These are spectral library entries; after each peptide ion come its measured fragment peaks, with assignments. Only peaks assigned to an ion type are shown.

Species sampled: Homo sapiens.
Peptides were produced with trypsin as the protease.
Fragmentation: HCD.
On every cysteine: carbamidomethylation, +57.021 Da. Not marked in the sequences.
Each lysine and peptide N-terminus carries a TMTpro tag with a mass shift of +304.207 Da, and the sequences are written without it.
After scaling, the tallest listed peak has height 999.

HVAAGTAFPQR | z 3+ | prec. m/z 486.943
110.071(79) (imm(H))
112.087(13) (imm(R-NH3))
115.087(47) (internal AA-CO)
120.081(75) (imm(F))
143.081(21) (internal AA)
143.118(24) (internal VA-CO)
145.097(15) (internal TA-CO)
158.092(25) (y1-NH3)
159.076(12) (internal GT)
171.112(30) (internal VA)
173.092(15) (internal TA)
175.119(154) (y1)
198.123(12) (internal PQ-CO)
200.618(24) (y3++)
212.103(51) (internal AGT-H2O)
221.641(404) (b1++)
226.118(74) (internal PQ)
230.113(19) (internal AGT)
245.128(10) (internal FP)
271.175(236) (b2++)
286.151(38) (y2-NH3)
301.151(13) (internal AAGT)
303.177(13) (y2)
305.216(63) (intact tag)
306.694(182) (b3++)
342.212(56) (b4++)
370.723(44) (b5++)
379.700(13) (y7-H2O++)
383.203(238) (y3-NH3)
400.230(202) (y3)
412.241(87) (b6-H2O++)
414.279(186) (a1)
442.274(999) (b1)
447.761(11) (b7-H2O++)
513.348(21) (a2)
530.270(38) (y4-NH3)
541.342(85) (b2)
547.297(135) (y4)
612.379(54) (b3)
618.332(144) (y5)
683.415(18) (b4)
719.381(70) (y6)
758.393(29) (y7-H2O)
759.384(12) (y7-NH3)
776.402(244) (y7)
829.429(33) (y8-H2O)
847.439(280) (y8)
900.464(32) (y9-H2O)
918.476(186) (y9)
1017.544(22) (y10)
Reliability: very high, 99%

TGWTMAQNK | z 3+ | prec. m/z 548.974
159.092(75) (imm(W))
175.090(68) (internal MA-CO)
200.103(101) (internal AQ)
203.085(46) (internal MA)
205.101(52) (internal TM-CO)
233.096(38) (internal TM)
243.109(23) (internal QN)
305.216(200) (intact tag)
406.264(108) (b1)
445.275(16) (b2-H2O)
451.322(419) (y1)
463.285(224) (b2)
547.351(12) (y2-H2O)
565.364(598) (y2)
621.364(317) (a3)
649.364(461) (b3)
675.411(43) (y3-H2O)
676.396(270) (y3-NH3)
693.423(180) (y3)
722.417(111) (a4)
732.401(610) (b4-H2O)
747.434(60) (y4-NH3)
750.412(999) (b4)
764.459(139) (y4)
853.458(58) (a5)
863.442(55) (b5-H2O)
878.482(13) (y5-NH3)
881.452(191) (b5)
895.498(24) (y5)
924.495(15) (a6)
952.490(80) (b6)
Reliability: very high, 99%